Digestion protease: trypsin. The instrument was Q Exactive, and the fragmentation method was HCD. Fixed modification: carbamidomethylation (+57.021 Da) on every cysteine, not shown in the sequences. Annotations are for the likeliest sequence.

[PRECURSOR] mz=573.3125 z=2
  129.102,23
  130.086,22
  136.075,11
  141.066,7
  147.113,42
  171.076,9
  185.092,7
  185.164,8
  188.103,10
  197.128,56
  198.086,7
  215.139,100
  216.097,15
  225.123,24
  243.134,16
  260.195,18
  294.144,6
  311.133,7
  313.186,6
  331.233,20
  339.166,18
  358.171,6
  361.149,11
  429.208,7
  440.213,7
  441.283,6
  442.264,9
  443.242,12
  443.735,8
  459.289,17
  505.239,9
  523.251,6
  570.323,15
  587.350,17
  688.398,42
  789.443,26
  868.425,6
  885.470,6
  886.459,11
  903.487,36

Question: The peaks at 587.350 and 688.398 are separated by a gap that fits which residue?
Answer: The gap comes to 101.048. The residue that fits is threonine (T), residue mass 101.048.

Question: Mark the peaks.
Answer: 147.113 y1, 260.195 y2, 331.233 y3, 459.289 y4, 587.350 y5, 688.398 y6, 789.443 y7, 903.487 y8, 243.134 b2, 129.102 y1-18, 130.086 y1-17, 441.283 y4-18, 442.264 y4-17, 570.323 y5-17, 885.470 y8-18, 886.459 y8-17, 443.242 y8-18^2, 443.735 y8-17^2, 225.123 b2-18, 339.166 b3-18, 440.213 b4-18, 215.139 a2, 188.103 NT-28 internal, 198.086 NT-18 internal, 216.097 NT internal, 313.186 QAL internal, 358.171 TQQ internal, 429.208 TQQA internal

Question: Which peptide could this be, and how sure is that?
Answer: ELNTTQQALK 99%

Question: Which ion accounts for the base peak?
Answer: m/z: 215.139 | Ion: a2 | Description: the first 2 residues (EL), charge 1+, minus CO

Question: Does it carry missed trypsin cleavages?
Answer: Missed cleavages: none.

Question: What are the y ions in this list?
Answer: y1, y2, y3, y4, y5, y6, y7 and y8.

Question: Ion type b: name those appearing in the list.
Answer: b2.